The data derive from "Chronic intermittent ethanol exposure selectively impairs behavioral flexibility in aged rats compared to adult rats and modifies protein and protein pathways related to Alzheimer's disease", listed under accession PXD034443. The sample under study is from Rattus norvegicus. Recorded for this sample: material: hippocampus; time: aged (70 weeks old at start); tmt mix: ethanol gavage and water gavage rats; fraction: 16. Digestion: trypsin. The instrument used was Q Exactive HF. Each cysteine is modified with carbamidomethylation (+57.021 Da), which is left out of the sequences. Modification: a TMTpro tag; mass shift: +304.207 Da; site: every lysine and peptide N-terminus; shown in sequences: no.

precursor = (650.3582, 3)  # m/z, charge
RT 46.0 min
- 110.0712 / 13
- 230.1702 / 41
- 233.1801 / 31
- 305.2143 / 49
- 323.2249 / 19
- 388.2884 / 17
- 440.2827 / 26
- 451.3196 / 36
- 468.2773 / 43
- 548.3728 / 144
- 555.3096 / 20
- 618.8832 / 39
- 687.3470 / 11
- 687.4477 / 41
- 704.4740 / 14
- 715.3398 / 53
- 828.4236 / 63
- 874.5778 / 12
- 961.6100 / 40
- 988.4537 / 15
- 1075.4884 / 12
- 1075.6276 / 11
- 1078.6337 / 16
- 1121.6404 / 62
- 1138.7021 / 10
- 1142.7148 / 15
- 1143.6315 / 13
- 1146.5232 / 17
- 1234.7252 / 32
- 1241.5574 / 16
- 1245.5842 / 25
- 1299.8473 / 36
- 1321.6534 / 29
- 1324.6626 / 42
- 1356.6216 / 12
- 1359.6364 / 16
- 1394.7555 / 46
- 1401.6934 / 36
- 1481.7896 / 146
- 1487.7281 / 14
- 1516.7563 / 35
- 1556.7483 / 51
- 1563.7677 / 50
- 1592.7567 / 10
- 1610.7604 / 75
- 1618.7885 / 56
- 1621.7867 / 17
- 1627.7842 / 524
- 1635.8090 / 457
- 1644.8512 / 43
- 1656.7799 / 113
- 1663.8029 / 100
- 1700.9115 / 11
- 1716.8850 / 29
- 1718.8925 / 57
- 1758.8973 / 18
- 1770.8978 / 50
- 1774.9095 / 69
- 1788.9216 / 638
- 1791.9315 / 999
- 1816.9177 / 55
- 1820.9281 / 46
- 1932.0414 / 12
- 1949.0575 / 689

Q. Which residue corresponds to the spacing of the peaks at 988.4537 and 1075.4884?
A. The interval measures 87.0347 and matches serine (S), residue mass 87.0320.

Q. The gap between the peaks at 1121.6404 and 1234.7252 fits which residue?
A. Delta = 113.0848; match: leucine or isoleucine (L/I) (residue mass 113.0841).

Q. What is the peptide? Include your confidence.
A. YSCLCSAVRPK, probability 99%

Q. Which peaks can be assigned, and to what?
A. 1949.0575 parent, 1481.7896 y10, 548.3728 y2, 828.4236 b4, 1121.6404 y7, 715.3398 b3, 305.2143 tag ion, 1394.7555 y9, 468.2773 b1, 687.4477 y3-NH3, 961.6100 y6, 451.3196 y1, 1401.6934 b9, 1234.7252 y8, 440.2827 a1, 1245.5842 b8, 555.3096 b2, 1146.5232 b7, 988.4537 b5, 704.4740 y3, 1075.4884 b6, 874.5778 y5, 687.3470 a3

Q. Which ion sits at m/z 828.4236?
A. m/z 828.4236 represents b4, namely the first 4 residues (YSCL), charge 1+.

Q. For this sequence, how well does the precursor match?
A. Against the calculated m/z of 650.3579, the error is +0.4 ppm.

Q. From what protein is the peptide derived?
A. E3 ubiquitin-protein ligase TRIM32 (Trim32, Q66H79), residues 509 to 519.

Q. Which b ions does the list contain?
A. b1, b2, b3, b4, b5, b6, b7, b8 and b9.